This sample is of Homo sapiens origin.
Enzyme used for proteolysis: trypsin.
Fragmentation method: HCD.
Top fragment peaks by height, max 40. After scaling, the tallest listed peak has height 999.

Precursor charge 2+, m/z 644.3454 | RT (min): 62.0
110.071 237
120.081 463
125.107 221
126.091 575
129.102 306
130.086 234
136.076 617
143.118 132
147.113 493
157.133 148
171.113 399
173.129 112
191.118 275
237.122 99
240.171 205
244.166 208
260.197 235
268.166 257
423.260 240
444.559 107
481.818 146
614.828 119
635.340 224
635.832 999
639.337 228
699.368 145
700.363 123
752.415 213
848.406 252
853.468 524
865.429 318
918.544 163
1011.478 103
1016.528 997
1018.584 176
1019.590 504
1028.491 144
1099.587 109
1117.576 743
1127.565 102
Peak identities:
y1-18	129.102
y1-17	130.086
imm Y	136.076
a1	143.118
y1	147.113
b1	171.113
a2	244.166
y2	260.197
y3	423.260
prec-18^2	635.340
prec-17^2	635.832
y5	639.337
y6	752.415
b7-17	848.406
y7	853.468
b7	865.429
y8	1016.528
b8	1028.491
y9	1117.576
Call: (+42.01)-KTYTLTDYLK
Match confidence: 0.99
Modified residues: acetylation on the N-terminus
Formula: C60H94N12O19
Theoretical neutral mass: 1286.6758 Da
Precursor mass error: +0.3 ppm
Share of listed intensity explained: 63%
Cleavages seen: 8 of 9
Taxon: Homo sapiens